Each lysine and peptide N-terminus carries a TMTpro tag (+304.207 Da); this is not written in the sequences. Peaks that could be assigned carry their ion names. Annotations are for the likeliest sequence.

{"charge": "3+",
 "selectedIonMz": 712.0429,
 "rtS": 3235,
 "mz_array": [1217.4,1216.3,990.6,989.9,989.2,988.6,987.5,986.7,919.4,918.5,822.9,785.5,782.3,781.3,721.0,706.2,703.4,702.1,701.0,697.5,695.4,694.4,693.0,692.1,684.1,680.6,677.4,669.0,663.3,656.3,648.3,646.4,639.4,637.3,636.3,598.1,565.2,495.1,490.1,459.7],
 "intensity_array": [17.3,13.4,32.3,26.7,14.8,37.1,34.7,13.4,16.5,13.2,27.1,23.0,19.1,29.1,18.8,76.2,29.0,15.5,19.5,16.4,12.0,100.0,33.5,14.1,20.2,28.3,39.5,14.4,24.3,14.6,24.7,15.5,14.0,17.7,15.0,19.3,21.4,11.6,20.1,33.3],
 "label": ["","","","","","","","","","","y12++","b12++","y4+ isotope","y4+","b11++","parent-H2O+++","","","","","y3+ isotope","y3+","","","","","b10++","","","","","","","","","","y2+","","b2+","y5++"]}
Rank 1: NAPQNSTQAHSENK 0.90
Chemical formula: C76[13C]14H146N24[15N]4O31 | Error: +0.4 ppm | Matched intensity: 43% | Organism: Homo sapiens | Neutral mass: 2133.107 Da | Residues the ladder does not order: N1-A2, P3-A9, N13-K14

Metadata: This one is from Homo sapiens. The sample: strain: THP-1; material: cells, anti-FLAG immunoprecipitate; treatment: anti-FLAG pull-down; mixed bait: parental, FLAG-KANSL2, FLAG-KANSL3, FLAG-KAT8. Proteolysis was carried out with trypsin. Acquisition: CID on Orbitrap Fusion Lumos. MS2 resolution: low (0.5 m/z tolerance).